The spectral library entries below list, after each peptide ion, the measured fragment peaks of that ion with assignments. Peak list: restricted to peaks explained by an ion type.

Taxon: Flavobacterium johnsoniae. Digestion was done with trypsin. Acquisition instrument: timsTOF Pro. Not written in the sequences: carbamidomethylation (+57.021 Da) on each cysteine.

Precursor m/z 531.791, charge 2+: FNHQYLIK
458.248 14 y7 2+
522.789 22 prec-H2O 2+
527.230 18 b4
536.344 96 y4
542.265 22 int(HQYL)
647.375 18 y5-NH3
664.395 20 y5
673.257 22 b5-NH3
690.294 100 b5
786.363 14 b6-NH3
801.440 38 y6
803.399 21 b6
ID confidence: 0.95

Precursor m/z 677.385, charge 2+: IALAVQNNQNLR
298.211 9 b3
299.169 7 int(AVQ)
355.231 13 int(ALAV)
369.250 13 b4
385.224 8 y3-NH3
440.323 13 a5
443.721 6 y7 2+
468.322 5 b5
513.278 7 y4-NH3
520.276 6 y9-NH3 2+
528.780 7 y9 2+
576.812 9 y10-NH3 2+
579.351 7 b6-NH3
585.330 19 y10 2+
596.379 9 b6
644.342 9 y5
758.390 58 y6
869.433 9 y7-NH3
886.452 100 y7
985.517 69 y8
1056.552 13 y9
1169.636 14 y10
ID confidence: 0.99